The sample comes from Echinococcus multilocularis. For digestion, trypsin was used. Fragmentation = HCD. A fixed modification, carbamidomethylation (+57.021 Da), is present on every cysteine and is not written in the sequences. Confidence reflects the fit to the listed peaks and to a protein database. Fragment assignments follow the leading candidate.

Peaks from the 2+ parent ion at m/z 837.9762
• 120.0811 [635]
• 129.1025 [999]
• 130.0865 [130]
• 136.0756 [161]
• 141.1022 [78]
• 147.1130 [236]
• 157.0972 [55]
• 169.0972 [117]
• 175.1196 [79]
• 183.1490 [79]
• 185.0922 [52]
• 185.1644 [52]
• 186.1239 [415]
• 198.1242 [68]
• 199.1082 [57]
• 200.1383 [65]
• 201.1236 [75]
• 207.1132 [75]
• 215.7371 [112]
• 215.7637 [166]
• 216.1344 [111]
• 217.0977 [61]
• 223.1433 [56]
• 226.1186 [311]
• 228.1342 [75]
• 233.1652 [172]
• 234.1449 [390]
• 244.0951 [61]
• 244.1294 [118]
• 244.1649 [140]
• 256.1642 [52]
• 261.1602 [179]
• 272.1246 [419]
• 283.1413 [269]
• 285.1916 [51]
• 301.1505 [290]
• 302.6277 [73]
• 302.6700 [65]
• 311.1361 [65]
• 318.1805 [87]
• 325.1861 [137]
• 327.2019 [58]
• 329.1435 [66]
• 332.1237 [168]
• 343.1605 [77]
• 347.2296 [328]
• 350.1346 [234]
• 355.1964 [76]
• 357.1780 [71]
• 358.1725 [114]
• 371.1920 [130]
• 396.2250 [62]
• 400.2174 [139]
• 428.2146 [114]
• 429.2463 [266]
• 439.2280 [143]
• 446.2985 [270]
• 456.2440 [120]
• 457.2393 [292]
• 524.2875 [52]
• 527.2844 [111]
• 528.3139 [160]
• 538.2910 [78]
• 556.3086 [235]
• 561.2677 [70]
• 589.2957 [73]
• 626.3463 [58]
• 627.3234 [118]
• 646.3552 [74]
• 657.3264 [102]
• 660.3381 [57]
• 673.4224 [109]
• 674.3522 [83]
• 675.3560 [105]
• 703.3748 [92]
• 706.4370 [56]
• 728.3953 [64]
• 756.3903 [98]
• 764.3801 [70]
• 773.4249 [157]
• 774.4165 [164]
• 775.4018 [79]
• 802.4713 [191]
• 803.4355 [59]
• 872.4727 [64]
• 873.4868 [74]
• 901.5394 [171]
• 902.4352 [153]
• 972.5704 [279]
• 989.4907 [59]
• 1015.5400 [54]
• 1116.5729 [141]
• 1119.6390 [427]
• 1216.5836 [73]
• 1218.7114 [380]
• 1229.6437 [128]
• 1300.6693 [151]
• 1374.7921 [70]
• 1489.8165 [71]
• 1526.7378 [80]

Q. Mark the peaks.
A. 129.10 (y1-H2O) | 120.08 (F immonium) | 1119.64 (y10) | 272.12 (internal DGV) | 186.12 (b2) | 234.14 (y2) | 1218.71 (y11) | 347.23 (y3) | 457.24 (b5) | 301.15 (b3) | 972.57 (y9) | 446.30 (y4) | 283.14 (b3-H2O) | 429.25 (a5) | 147.11 (y1) | 556.31 (b6) | 802.47 (y7) | 901.54 (y8) | 774.42 (b8) | 528.31 (a6) | 439.23 (b5-H2O) | 1116.57 (b11) | 400.22 (internal KDGV) | 371.19 (internal DGVV) | 130.09 (y1-NH3) | 1229.64 (b12) | 456.24 (internal VENI) | 244.13 (internal KD) | 169.10 (b2-NH3) | 358.17 (b4) | 216.13 (y2-H2O) | 673.42 (y6) | 703.37 (b7) | 318.18 (internal VFA) | 538.29 (b6-H2O) | 343.16 (internal VEN) | 201.12 (internal LS) | 228.13 (internal NI) | 873.49 (b9) | 1489.82 (y14) | 357.18 (internal ENI) | 1374.79 (y13) | 200.14 (internal NI-CO) | 244.10 (internal EN) | 327.20 (internal NIV) | 157.10 (internal GV) | 256.16 (internal GVV)

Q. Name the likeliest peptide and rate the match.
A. GKDGVVFAVENIVLSK
Probability correct: 0.99

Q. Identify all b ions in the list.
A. b2, b3, b4, b5, b6, b7, b8, b9, b11 and b12.

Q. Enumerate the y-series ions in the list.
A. y1, y2, y3, y4, y6, y7, y8, y9, y10, y11, y13 and y14.

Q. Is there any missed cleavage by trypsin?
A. 1 skipped, after K2.